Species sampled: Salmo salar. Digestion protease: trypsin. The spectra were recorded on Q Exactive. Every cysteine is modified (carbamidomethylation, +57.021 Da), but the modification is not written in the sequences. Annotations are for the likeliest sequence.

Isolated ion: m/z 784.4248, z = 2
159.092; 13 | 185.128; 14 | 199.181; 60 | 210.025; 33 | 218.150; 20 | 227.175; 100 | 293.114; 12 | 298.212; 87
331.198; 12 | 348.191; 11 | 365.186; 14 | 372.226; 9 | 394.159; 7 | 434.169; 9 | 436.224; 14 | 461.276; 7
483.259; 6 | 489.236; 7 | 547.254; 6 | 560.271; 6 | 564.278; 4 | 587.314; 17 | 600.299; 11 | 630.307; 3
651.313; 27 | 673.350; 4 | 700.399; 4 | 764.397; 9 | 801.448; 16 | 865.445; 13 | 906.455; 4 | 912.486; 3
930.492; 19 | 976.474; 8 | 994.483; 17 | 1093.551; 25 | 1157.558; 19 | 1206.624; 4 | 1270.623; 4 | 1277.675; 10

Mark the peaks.
218.15 (y(2)+ +KA) | 365.19 (y(3)+ +M[Oxidation]) | 436.22 (y(4)+ +A) | 564.28 (y(5)+ +Q) | 651.31 (y(6)+ +S) | 764.40 (y(7)+ +I) | 865.45 (y(8)+ +T) | 994.48 (y(9)+ +E) | 1157.56 (y(10)+ +Y) | 1270.62 (y(11)+ +L) | 227.18 (b(2)+ +LL) | 298.21 (b(3)+ +A) | 372.23 (y(4)-CH4SO+) | 547.25 (y(5)-NH3+) | 587.31 (y(6)-CH4SO+) | 700.40 (y(7)-CH4SO+) | 801.45 (y(8)-CH4SO+) | 930.49 (y(9)-CH4SO+) | 976.47 (y(9)-H2O+) | 489.24 (y(9)-NH3++) | 1093.55 (y(10)-CH4SO+) | 1277.68 (y(12)-CH4SO+) | 199.18 (a(2)+) | 185.13 (int. LA) | 293.11 (int. YE) | 348.19 (int. ALY) | 394.16 (int. YET) | 434.17 (int. SQAM[Oxidation]) | 461.28 (int. LALY)

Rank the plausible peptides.
  LLALYETISQAM[Oxidation]KA (confident)

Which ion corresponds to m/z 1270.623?
The ion at m/z 1270.623 is y(11)+, corresponding to the last 11 residues (LYETISQAMKA), charge 1+.

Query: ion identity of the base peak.
m/z: 227.175 | Ion: b(2)+ | Description: the first 2 residues (LL), charge 1+

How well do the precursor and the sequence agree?
Calc. m/z 784.4236, error +1.5 ppm.